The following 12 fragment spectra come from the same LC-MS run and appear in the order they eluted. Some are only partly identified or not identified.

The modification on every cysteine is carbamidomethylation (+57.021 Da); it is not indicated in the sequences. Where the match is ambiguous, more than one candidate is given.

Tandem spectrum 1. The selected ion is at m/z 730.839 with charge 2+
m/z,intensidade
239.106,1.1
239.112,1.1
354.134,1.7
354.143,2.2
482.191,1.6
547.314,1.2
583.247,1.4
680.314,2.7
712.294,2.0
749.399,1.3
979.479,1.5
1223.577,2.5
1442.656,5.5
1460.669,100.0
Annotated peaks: 547.314 y5, 749.399 y7 +AM, 979.479 y9 +TE, 680.314 y12++ +HDQ, 239.112 b2 +TH, 354.143 b3 +D, 482.191 b4 +Q, 583.247 b5 +T, 712.294 b6 +E, 1460.669 precursor
Ranked matches: {"THDQTEAMTLGTR": "90%"}
Share of listed intensity explained: 91%
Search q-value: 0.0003
Stretches of unproven order: A7-M8, T9-R13

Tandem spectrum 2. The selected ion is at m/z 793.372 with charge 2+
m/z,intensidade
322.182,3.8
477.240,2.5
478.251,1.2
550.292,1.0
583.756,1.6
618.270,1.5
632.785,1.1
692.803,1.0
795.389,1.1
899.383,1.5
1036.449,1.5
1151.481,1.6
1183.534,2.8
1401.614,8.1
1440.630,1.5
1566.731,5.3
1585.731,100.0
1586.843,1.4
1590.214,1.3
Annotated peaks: 477.240 y4, 899.383 y8, 1036.449 y9 +H, 1151.481 y10 +D, 632.785 y11++ +L, 1401.614 y12 +H, 322.182 b3 +ALH, 550.292 b5 +LD, 583.756 b11++, 692.803 y12-NH3++, 1585.731 precursor
Ranked matches: {"ALHLDHGSYDGCLK": "99%"}
Share of listed intensity explained: 88%
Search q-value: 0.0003
Stretches of unproven order: A1-L2, G7-D10, C12-K14

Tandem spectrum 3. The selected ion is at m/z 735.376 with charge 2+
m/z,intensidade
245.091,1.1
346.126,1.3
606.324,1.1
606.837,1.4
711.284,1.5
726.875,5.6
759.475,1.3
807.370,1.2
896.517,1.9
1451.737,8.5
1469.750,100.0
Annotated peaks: 759.475 y6, 896.517 y7 +H, 346.126 b3 +EES, 711.284 b6 +LDH, 726.875 precursor-NH3++, 1469.750 precursor
Ranked matches: {"EESLDHLETLKR": "85%", "something unlisted": "15%"}
Share of listed intensity explained: 89%
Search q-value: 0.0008
Stretches of unproven order: E1-S3, L4-D5, L7-R12

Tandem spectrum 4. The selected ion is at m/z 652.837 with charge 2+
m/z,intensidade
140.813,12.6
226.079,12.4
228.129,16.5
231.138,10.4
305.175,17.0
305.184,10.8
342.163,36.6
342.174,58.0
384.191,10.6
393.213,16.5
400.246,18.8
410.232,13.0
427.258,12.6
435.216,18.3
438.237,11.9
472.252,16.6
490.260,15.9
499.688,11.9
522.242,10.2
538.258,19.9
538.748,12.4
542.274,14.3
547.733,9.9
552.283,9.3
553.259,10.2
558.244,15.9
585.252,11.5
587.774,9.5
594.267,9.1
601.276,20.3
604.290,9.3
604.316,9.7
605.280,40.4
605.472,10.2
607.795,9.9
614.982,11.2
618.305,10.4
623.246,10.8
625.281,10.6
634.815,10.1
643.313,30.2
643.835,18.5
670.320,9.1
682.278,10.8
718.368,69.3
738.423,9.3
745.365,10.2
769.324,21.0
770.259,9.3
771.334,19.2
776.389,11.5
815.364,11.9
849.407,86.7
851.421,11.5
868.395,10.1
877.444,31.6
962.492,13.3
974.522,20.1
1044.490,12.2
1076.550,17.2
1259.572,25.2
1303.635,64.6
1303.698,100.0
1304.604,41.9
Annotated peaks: 305.184 y3 +TGK, 490.260 y5 +NA, 605.280 y6 +D, 718.368 y7 +I, 849.407 y8 +M, 962.492 y9 +I, 1076.550 y10 +N, 228.129 b2 +LN, 342.174 b3 +N, 472.252 y5-H2O, 438.237 b4-NH3
Ranked matches: {"LNNIMIDNATGK selected as M+1": "99%"}
Share of listed intensity explained: 28%
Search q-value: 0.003
Stretches of unproven order: L1-N2, N8-A9, T10-K12

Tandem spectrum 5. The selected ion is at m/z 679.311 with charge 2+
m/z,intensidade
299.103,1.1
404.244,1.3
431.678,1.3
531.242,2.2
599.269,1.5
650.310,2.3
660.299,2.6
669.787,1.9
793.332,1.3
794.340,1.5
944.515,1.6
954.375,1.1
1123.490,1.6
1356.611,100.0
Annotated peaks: 404.244 y4, 531.242 b4, 793.332 b6 +FD, 1123.490 b9 +CVA, 660.299 b5-H2O, 1356.611 precursor, 794.340 b6 M+1
Ranked matches: {"RMGWFDCVASK selected as M+1": "90%"}
Share of listed intensity explained: 91%
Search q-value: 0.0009
Stretches of unproven order: R1-W4, F5-D6, V8-A9, S10-K11

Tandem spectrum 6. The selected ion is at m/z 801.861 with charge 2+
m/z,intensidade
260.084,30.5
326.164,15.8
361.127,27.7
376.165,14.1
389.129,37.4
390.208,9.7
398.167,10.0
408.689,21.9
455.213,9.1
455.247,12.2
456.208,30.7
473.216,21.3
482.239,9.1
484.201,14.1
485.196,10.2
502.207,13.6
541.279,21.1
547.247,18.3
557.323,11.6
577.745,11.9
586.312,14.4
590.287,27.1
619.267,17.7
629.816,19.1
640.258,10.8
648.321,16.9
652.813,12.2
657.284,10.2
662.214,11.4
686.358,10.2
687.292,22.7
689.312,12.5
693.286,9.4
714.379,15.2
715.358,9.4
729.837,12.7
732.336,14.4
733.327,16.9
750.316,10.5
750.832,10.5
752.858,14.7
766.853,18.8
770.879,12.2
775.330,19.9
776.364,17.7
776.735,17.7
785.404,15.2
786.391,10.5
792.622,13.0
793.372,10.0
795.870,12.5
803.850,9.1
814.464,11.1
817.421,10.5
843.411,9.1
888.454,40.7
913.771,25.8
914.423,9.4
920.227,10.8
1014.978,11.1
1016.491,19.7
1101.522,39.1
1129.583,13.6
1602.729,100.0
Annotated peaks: none
Ranked matches: no confident match

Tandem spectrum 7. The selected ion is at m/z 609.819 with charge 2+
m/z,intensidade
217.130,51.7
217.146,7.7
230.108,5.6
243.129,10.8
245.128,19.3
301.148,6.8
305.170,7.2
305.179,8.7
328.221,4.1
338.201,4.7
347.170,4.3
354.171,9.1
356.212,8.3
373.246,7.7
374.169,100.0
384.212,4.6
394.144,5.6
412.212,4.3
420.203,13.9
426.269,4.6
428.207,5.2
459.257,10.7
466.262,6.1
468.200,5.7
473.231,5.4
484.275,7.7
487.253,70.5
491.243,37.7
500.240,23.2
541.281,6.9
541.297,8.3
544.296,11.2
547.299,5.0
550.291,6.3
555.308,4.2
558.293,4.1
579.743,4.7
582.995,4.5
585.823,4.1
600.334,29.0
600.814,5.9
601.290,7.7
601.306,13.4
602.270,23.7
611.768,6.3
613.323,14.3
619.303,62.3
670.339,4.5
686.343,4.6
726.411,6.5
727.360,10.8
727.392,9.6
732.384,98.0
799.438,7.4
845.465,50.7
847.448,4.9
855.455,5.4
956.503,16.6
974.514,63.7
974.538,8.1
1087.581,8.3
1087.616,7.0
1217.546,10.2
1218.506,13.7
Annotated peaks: 305.179 y3 +GKT, 420.203 y4 +D, 491.243 y5 +A, 619.303 y6 +Q, 732.384 y7 +L, 845.465 y8 +L, 974.514 y9 +E, 1087.616 y10 +I, 544.296 y10++, 245.128 b2 +MI, 374.169 b3 +E, 487.253 b4 +L, 600.334 b5 +L, 799.438 b7 +QA, 550.291 b10++ +DGK, 473.231 y5-H2O, 601.290 y6-H2O, 602.270 y6-NH3, 301.148 y6-H2O++, 956.503 y9-H2O, 541.297 b10-H2O++, 459.257 a4, 600.814 precursor-H2O++, 601.306 precursor-NH3++, 356.212 int. IEL, 426.269 int. LLQA, 428.207 int. LQAD, 484.275 int. ELLQ
Ranked matches: {"MIELLQADGKT": "99%"}
Share of listed intensity explained: 70%
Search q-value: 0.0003
Stretches of unproven order: G9-K10

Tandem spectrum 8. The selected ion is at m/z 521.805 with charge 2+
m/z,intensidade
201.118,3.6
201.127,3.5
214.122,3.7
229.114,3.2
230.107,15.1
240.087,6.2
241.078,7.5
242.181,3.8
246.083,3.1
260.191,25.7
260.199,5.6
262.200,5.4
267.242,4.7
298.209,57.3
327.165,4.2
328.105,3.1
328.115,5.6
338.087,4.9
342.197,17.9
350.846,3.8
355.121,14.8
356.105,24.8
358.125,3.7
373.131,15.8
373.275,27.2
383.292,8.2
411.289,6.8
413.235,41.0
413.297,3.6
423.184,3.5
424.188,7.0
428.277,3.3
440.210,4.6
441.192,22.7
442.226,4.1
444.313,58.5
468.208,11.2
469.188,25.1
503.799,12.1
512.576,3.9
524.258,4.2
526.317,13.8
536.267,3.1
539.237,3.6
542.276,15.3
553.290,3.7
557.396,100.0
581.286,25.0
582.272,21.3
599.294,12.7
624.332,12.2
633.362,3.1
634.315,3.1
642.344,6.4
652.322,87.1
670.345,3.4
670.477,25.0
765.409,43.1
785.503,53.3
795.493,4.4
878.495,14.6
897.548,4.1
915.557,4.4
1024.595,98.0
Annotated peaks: 260.191 y2 +IK, 373.275 y3 +I, 444.313 y4 +A, 557.396 y5 +L, 670.477 y6 +I, 785.503 y7 +D, 373.131 b3 +QED, 599.294 b5 +IL, 242.181 y2-H2O, 241.078 b2-NH3, 355.121 b3-H2O, 356.105 b3-NH3, 468.208 b4-H2O, 469.188 b4-NH3, 581.286 b5-H2O, 582.272 b5-NH3, 652.322 b6-H2O, 765.409 b7-H2O, 878.495 b8-H2O, 230.107 a2, 229.114 int. DI, 298.209 int. ILA, 342.197 int. DIL, 411.289 int. ILAI, 413.235 int. DILA
Ranked matches: {"QEDILAIIK": "99%"}
Share of listed intensity explained: 70%
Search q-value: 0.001
Stretches of unproven order: Q1-E2, I8-K9

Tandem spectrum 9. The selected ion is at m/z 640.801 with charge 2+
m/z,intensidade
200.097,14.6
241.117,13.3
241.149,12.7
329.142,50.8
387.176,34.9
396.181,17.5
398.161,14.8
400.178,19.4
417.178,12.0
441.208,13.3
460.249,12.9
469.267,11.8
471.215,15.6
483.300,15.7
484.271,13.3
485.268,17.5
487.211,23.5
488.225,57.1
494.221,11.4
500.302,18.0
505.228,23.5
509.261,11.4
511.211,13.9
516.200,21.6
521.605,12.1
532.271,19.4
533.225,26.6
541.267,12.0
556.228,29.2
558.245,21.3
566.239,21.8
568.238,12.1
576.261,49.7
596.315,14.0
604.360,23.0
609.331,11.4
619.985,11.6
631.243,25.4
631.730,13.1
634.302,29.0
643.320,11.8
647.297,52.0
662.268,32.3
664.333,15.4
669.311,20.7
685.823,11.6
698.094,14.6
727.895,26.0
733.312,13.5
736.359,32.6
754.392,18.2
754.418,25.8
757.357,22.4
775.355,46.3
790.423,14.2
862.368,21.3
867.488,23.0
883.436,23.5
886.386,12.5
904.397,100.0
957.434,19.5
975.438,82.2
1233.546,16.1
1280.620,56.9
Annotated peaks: 634.302 y6, 505.228 b4, 576.261 b5 +A, 647.297 b6 +A, 775.355 b7 +Q, 904.397 b8 +E, 975.438 b9 +A, 487.211 b4-H2O, 558.245 b5-H2O, 886.386 b8-H2O, 329.142 int. AQE, 400.178 int. AAQE
Ranked matches: {"EIFDAAQEASSI": "99%"}
Share of listed intensity explained: 34%
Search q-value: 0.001
Stretches of unproven order: E1-D4, S10-I12

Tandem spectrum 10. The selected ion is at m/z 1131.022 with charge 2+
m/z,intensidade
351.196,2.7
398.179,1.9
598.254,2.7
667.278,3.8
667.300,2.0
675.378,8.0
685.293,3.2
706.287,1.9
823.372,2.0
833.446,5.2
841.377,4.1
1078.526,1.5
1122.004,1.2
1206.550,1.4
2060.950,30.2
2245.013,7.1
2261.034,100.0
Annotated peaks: 351.196 y3 +GFK, 675.378 y6 +PNI, 833.446 y8 +GT, 1206.550 y11 +EED, 2060.950 y19, 598.254 b5, 685.293 b6 +S, 841.377 b8 +GV, 667.278 b6-H2O, 823.372 b8-H2O, 1122.004 precursor-H2O++, 398.179 int. PWN
Ranked matches: {"EAPWNSGVDVEEDGTPNIGFK": "90%"}
Share of listed intensity explained: 37%
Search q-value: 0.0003
Stretches of unproven order: E1-A2, P3-N5, G7-V8, D9-V10, E11-D13, G14-T15, P16-I18, G19-K21

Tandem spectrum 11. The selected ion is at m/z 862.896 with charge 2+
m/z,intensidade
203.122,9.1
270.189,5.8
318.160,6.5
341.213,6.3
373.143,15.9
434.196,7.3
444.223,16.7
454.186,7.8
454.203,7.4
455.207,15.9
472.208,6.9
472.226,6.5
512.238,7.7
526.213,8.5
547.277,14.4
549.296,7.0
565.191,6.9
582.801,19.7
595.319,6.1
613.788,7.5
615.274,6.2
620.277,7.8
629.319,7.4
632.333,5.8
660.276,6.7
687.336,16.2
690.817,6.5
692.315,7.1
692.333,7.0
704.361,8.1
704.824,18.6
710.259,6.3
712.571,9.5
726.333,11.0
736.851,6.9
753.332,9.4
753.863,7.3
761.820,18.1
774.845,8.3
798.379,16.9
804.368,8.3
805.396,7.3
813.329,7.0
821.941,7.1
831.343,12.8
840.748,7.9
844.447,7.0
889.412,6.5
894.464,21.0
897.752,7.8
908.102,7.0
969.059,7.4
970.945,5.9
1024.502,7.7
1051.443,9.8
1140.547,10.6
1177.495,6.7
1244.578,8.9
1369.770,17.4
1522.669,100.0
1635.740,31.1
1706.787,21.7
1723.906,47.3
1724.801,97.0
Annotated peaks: 318.160 y3 +DLA, 894.464 y8, 798.379 y14++, 373.143 b3 +EWG, 472.226 b4 +V, 831.343 b7 +ETE, 1244.578 b11, 1522.669 b13 +YD, 1635.740 b14 +L, 454.203 b4-H2O, 813.329 b7-H2O, 613.788 b11-H2O++, 753.332 b13-NH3++, 444.223 a4, 1724.801 precursor
Ranked matches: {"EWGVETEGKDIYDLA": "99%"}
Share of listed intensity explained: 43%
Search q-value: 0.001
Stretches of unproven order: W2-G3, E5-E7, G8-I11

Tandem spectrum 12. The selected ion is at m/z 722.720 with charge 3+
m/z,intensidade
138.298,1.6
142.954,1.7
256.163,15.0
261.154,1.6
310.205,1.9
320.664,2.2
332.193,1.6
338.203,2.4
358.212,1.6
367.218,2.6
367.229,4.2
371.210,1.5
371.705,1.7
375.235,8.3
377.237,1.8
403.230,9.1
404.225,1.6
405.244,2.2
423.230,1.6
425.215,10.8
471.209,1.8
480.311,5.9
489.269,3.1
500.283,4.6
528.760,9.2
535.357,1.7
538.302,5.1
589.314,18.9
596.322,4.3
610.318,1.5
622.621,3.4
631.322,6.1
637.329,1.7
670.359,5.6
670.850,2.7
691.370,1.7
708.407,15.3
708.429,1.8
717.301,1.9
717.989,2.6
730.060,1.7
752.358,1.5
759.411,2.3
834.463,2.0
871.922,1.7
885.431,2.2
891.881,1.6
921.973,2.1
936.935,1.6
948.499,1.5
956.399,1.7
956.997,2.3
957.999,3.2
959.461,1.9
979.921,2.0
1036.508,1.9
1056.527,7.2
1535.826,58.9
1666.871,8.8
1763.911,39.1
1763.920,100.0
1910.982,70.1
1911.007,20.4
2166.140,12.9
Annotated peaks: 489.269 y5, 691.370 y7 +TT, 959.461 y9 +MH, 1056.527 y10 +P, 528.760 y10++, 670.359 y13++ +IGI, 1535.826 y15 +PV, 1666.871 y16 +M, 1763.920 y17 +P, 1911.007 y18 +F, 256.163 b3 +AAI, 403.230 b4 +F, 500.283 b5 +P, 631.322 b6 +M, 759.411 y15-H2O++, 375.235 a4, 2166.140 precursor, 332.193 int. AIF, 358.212 int. IFP, 367.229 int. PVIG, 425.215 int. PMPV, 480.311 int. PVIGI, 538.302 int. PMPVI
Ranked matches: {"AAIFPMPVIGIPMHTTSLGGR": "90%"}
Share of listed intensity explained: 58%
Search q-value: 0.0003
Stretches of unproven order: A1-I3, P7-V8, I9-I11, M13-H14, S17-R21

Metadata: Proteolytic enzyme: trypsin.